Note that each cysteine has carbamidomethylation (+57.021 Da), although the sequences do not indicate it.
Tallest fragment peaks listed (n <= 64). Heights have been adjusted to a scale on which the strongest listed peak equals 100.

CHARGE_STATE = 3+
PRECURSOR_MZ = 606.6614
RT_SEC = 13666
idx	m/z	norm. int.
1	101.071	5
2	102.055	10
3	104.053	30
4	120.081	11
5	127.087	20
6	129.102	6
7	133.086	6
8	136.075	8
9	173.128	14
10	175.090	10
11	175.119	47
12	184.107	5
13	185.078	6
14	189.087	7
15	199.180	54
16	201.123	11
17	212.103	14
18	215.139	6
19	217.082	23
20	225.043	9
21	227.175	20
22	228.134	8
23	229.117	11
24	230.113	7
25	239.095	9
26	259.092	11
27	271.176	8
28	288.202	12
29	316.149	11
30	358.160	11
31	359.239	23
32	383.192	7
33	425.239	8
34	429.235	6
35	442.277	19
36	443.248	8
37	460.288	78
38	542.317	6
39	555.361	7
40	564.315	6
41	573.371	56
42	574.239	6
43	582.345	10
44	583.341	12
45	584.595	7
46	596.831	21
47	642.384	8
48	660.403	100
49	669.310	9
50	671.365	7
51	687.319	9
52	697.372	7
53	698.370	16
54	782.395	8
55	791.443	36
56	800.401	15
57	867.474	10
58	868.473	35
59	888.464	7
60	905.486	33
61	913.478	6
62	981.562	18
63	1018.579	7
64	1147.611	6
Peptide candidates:
1. LLSEVEELNMSLTALR (prob. 99%)
Modified residues: none
Chemical formula: C78H136N20O27S
Calculated mass: 1816.9605 Da
Backbone bonds with an ion: 13 of 15
Organism: Homo sapiens
Stretches of unproven order: S3-E4
Fragment matches: imm(E) = 102.055; imm(M) = 104.053; internal LS-CO = 173.128; y1+ = 175.119; internal SE-CO = 189.087; a2+ = 199.180; internal LS = 201.123; internal LT = 215.139; internal SE = 217.082; b2+ = 227.175; internal LN = 228.134; internal EV = 229.117; internal EE = 259.092; y2-NH3+ = 271.176; y2+ = 288.202; internal SEV = 316.149; internal EVE = 358.160; y3+ = 359.239; b4-H2O+ = 425.239; internal LSEV = 429.235; y4-H2O+ = 442.277; b4+ = 443.248; y4+ = 460.288; b5+ = 542.317; y5-H2O+ = 555.361; y5+ = 573.371; y6+ = 660.403; b6+ = 671.365; b7-H2O+ = 782.395; y7+ = 791.443; b7+ = 800.401; y8-NH3+ = 888.464; y8+ = 905.486; b8+ = 913.478; y9+ = 1018.579; y10+ = 1147.611

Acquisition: Sample origin: Homo sapiens. Sample details: material: ejaculated spermatozoa. The peptides come from proteins digested with trypsin. Fragmentation was carried out by HCD.